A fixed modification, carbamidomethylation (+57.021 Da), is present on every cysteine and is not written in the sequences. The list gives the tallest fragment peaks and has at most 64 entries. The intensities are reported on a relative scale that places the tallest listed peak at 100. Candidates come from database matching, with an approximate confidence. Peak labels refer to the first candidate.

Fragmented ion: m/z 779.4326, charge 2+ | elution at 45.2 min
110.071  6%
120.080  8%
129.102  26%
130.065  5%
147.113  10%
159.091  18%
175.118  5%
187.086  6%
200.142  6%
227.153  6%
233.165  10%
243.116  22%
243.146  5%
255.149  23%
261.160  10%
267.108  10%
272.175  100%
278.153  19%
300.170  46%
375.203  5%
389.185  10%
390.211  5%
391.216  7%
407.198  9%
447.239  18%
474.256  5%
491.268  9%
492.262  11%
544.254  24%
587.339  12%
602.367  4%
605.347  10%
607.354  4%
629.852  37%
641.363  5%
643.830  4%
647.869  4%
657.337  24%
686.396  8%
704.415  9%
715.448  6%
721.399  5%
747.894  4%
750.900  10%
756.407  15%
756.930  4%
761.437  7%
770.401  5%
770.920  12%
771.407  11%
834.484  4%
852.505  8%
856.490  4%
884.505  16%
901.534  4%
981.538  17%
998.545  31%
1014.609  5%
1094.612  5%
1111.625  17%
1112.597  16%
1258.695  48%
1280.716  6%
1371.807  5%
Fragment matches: y1 = 147.113, y2 = 278.153, y3 = 407.198, y4 = 544.254, y5 = 657.337, y6 = 756.407, y7 = 884.505, y8 = 998.545, y9 = 1111.625, y10 = 1258.695, y10²⁺ = 629.852, y11²⁺ = 686.396, b2 = 300.170, b3 = 447.239, b7 = 901.534, b8 = 1014.609, b10 = 1280.716, y1-H2O = 129.102, y3-H2O = 389.185, y8-NH3²⁺ = 491.268, y9-NH3 = 1094.612, a2 = 272.175, precursor-NH3²⁺ = 770.920, int IF-CO = 233.165, int NK = 243.146, int IF = 261.160, int HE = 267.108, int FLN = 375.203, immonium H = 110.071, immonium F = 120.080, immonium W = 159.091
Proposed peptide: WIFLNKVLHEMK - 0.99
Molecular formula: C75H116N18O16S
Mass error: -2.0 ppm
Explained intensity: 69%
Observed mass: 1556.851 Da
Residues the ladder does not order: none

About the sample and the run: Sample details: run type: standard. Fragmentation = HCD. Origin: chemical peptide synthesis.